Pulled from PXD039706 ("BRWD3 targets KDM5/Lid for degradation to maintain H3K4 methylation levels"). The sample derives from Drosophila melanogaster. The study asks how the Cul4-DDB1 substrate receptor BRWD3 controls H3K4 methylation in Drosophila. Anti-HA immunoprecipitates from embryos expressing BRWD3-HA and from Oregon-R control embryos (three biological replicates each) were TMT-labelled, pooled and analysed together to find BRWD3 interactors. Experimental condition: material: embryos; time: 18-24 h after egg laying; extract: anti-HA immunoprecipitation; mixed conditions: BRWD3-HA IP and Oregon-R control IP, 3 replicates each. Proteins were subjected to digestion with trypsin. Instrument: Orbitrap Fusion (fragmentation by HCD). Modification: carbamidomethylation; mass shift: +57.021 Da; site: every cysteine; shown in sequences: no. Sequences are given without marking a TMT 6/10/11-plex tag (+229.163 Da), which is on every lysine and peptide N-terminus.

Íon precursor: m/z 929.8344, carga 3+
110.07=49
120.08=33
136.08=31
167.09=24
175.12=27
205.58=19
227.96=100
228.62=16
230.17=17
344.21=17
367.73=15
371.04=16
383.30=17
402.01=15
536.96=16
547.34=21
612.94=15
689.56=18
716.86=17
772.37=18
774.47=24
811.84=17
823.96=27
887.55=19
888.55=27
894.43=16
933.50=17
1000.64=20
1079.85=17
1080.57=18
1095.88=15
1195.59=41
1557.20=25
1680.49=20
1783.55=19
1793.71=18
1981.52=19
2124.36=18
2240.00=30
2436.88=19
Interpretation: GFLINLIDSPGHVDFSSEVTAALR - highly likely, 90%
Elemental formula: C123[13C]4H200N31[15N]O38
Precursor mass error: +0.3 ppm
Intensity explained: 33%
Bond coverage: 8 of 23
Protein's organism: Drosophila melanogaster
Order taken from the database: G1-L3, I4-N5, D8-V13, S16-L23
Fragment assignments: 110.07 Imm-H | 120.08 Imm-F | 175.12 y1 | 230.17 cleaved tag | 547.34 b3 | 774.47 b5 | 887.55 b6 | 894.43 y17^2 | 933.50 y9 | 1000.64 b7 | 1080.57 y10 | 1195.59 y11